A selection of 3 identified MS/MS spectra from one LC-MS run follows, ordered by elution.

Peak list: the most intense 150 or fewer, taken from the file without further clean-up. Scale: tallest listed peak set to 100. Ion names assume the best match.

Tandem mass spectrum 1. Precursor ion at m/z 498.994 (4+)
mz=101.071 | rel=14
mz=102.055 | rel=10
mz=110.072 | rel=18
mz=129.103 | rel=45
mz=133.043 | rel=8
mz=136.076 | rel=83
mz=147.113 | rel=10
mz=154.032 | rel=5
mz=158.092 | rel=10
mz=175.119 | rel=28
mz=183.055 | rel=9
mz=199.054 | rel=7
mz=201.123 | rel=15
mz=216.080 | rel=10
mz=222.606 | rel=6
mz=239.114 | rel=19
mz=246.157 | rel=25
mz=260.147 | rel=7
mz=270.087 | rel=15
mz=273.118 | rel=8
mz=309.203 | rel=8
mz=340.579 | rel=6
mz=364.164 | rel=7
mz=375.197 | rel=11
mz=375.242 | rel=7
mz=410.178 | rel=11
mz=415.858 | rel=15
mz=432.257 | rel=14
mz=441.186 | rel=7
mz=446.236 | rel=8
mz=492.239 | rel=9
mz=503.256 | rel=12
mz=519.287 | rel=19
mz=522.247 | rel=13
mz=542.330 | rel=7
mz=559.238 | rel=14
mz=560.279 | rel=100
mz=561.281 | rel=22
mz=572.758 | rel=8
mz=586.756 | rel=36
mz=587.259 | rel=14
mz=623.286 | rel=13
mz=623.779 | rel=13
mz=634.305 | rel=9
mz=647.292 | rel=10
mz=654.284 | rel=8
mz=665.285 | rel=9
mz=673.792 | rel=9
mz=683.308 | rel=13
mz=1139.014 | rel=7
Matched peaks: 175.119 y1 | 375.242 y3 | 432.257 y4 | 519.287 y5 | 260.147 y5(2+) | 634.305 y6 | 522.247 b8(2+) | 623.286 b10(2+) | 415.858 b10(3+) | 158.092 y1-NH3 | 102.055 E immonium | 110.072 H immonium
Possible sequences: {"KHEEEHRPSDLDSGSIR with an M+1 precursor": "90%"}
PTMs: none
Share of listed intensity explained: 20%
Bonds covered: 7 of 16
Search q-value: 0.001
Measured neutral mass: 1991.947 Da (M+1 peak)

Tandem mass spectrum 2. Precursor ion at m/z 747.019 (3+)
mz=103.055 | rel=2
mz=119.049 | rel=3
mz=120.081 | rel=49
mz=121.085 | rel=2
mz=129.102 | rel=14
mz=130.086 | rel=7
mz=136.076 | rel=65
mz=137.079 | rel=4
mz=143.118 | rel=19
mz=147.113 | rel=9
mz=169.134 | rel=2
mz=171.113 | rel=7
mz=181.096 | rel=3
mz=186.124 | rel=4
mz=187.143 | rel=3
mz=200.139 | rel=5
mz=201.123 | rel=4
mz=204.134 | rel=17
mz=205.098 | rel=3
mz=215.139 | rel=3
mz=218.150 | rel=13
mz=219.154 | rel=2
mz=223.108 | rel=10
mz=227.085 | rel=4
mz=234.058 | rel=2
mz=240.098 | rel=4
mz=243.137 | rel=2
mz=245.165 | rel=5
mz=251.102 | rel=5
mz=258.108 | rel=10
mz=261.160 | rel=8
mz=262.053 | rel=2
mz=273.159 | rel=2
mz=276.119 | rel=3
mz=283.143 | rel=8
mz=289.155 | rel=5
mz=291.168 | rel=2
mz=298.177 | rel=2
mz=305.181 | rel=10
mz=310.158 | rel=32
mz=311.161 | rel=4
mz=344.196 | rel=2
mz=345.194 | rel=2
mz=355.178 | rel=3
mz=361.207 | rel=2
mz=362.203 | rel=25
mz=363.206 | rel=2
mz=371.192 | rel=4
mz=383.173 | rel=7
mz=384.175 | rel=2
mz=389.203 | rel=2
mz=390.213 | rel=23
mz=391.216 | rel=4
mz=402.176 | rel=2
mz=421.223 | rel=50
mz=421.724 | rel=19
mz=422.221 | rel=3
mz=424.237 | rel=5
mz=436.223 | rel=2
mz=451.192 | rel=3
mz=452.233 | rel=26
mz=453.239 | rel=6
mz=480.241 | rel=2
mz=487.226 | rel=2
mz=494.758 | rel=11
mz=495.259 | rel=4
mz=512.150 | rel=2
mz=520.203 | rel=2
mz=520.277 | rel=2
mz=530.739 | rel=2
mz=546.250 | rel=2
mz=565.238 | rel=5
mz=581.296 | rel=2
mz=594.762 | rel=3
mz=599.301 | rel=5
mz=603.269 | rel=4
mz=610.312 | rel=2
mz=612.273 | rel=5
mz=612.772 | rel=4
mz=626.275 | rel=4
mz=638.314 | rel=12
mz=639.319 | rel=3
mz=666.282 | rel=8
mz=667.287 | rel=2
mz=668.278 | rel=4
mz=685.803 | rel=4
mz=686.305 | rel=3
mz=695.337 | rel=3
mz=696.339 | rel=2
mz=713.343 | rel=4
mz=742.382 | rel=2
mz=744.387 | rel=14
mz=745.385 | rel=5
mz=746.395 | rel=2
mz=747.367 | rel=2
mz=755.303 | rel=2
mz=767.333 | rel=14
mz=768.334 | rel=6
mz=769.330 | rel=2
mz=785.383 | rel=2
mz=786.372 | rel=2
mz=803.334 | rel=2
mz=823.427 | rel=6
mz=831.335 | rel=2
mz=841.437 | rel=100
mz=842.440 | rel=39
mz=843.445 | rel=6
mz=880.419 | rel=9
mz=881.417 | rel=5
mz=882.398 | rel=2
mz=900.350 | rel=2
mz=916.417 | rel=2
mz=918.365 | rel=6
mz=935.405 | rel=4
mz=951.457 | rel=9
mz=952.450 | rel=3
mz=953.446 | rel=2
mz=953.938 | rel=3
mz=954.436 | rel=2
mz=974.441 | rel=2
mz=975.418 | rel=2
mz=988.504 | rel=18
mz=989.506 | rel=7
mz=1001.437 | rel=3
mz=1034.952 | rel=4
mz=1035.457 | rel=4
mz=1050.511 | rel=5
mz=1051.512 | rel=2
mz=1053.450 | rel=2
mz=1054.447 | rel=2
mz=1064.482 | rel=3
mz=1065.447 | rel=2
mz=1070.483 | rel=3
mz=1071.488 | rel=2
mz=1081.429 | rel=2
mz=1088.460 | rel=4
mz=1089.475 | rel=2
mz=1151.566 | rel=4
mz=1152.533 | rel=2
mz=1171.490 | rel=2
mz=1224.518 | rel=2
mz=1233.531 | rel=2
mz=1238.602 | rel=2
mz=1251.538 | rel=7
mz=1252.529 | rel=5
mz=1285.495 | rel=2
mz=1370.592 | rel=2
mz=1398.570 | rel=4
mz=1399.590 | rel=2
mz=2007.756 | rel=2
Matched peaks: 147.113 y1 | 204.134 y2 | 291.168 y3 | 451.192 y4 | 565.238 y5 | 666.282 y6 | 767.333 y7 | 880.419 y8 | 951.457 y9 | 1050.511 y10 | 276.119 b3 | 389.203 b4 | 129.102 y1-H2O | 130.086 y1-NH3 | 186.124 y2-H2O | 273.159 y3-H2O | 258.108 b3-H2O | 371.192 b4-H2O | 361.207 a4 | 136.076 Y immonium | 137.079 Y immonium isotope | 667.287 y6 isotope | 768.334 y7 isotope | 881.417 y8 isotope | 1051.512 y10 isotope
Possible sequences: {"SSTIYGTESYVVALTTNC[Carbamidomethyl]SGK with an M+1 precursor": "90%"}
PTMs: carbamidomethylation on C18
Share of listed intensity explained: 21%
Bonds covered: 12 of 20
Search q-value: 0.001
Measured neutral mass: 2238.035 Da (M+1 peak)

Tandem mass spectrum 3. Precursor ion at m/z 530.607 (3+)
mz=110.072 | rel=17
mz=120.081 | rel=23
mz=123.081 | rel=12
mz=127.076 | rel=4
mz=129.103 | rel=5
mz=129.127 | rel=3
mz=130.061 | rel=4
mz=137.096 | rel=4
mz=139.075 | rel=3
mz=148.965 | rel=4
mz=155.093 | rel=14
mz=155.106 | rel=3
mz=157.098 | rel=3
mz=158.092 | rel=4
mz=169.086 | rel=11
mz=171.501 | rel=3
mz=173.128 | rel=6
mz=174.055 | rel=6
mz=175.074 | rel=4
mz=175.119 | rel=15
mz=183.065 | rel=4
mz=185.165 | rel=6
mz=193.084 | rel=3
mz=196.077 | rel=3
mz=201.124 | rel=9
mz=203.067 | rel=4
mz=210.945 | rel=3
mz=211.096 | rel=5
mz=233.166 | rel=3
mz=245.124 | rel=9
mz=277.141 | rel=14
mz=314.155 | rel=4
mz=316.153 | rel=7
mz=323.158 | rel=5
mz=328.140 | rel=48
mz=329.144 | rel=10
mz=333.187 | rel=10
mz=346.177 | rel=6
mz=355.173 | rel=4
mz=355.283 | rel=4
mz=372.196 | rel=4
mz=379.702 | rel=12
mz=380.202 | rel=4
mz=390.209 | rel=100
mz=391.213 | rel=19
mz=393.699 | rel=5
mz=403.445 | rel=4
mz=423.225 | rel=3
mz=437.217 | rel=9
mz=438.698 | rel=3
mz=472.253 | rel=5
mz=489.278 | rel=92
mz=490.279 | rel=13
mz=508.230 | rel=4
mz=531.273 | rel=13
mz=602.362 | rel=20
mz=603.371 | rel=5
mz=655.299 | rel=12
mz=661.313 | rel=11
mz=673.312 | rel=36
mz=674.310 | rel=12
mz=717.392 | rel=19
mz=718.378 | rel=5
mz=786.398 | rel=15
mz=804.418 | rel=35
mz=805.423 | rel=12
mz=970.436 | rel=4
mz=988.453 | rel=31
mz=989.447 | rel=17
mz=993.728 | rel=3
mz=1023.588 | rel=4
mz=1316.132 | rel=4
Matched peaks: 175.119 y1 | 333.187 y3 | 390.209 y4 | 489.278 y5 | 602.362 y6 | 717.392 y7 | 804.418 y8 | 328.140 b2 | 673.312 b5 | 786.398 b6 | 393.699 b6(2+) | 437.217 b7(2+) | 988.453 b8 | 158.092 y1-NH3 | 245.124 y2-NH3 | 372.196 y4-H2O | 472.253 y5-NH3 | 508.230 b4-H2O | 655.299 b5-H2O | 970.436 b8-H2O | 129.103 internal VG-CO | 157.098 internal VG | 173.128 internal IS-CO | 201.124 internal IS | 203.067 internal SD | 316.153 internal ISD | 346.177 internal PTF | 110.072 H immonium | 120.081 F immonium | 329.144 b2 isotope | 391.213 y4 isotope | 490.279 y5 isotope | 603.371 y6 isotope | 674.310 b5 isotope | 805.423 y8 isotope
Possible sequences: {"HW[Trp->Kynurenin]PTFISDIVGASR": "90%"}
PTMs: oxidation to kynurenine on W2
Share of listed intensity explained: 74%
Bonds covered: 9 of 13
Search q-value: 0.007
Measured neutral mass: 1588.799 Da

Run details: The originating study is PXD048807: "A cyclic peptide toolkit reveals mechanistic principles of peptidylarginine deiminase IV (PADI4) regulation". The analysed material came from Mus musculus. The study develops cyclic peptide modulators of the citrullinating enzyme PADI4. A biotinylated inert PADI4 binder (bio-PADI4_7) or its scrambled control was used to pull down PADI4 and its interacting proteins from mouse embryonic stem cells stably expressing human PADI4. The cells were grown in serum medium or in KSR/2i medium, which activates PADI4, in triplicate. Digestion enzyme: trypsin. The mass spectrometer used was Q Exactive, with HCD as the fragmentation method.